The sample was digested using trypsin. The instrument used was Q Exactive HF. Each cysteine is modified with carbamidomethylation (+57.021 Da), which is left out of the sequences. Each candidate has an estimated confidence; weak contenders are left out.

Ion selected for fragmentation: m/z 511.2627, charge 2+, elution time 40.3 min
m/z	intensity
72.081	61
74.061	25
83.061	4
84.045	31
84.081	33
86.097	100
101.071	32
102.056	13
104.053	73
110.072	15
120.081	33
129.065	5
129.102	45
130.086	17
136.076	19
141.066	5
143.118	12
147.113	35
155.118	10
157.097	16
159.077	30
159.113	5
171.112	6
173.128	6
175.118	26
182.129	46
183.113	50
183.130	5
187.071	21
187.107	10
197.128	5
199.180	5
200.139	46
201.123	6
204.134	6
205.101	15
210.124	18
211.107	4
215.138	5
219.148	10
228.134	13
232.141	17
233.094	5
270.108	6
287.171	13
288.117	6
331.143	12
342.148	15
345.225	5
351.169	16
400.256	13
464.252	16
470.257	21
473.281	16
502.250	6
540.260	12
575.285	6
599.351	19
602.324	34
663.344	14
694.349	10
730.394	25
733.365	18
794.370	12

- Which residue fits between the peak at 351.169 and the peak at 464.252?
  The gap amounts to 113.083; the matching residue is leucine or isoleucine (L/I) at residue mass 113.084.

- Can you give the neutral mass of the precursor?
  Evaluating 2 × (m/z − 1.00728) gives 1020.511 Da.

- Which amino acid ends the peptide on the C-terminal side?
  The residue is lysine (K).

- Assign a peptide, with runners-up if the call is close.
  QVMAQLGM(ox)K
Reliability: 99%

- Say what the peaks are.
  147.113,y(1)
351.169,y(3)
464.252,y(4)
663.344,y(6)
228.134,b(2)
129.102,y(1)-H2O
130.086,y(1)-NH3
287.171,y(3)-CH4SO
400.256,y(4)-CH4SO
575.285,y(5)-NH3
599.351,y(6)-CH4SO
730.394,y(7)-CH4SO
210.124,b(2)-H2O
211.107,b(2)-NH3
342.148,b(3)-NH3
540.260,b(5)-H2O
101.071,a(1)
200.139,a(2)
502.250,parent-H2O(2+)
331.143,MAQ internal
72.081,V immonium
84.045,Q-NH3 immonium
84.081,K-NH3 immonium
86.097,L/I immonium
104.053,M immonium

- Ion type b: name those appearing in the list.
  b2.

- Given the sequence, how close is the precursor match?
  A theoretical m/z of 511.2621 puts the error at +1.2 ppm.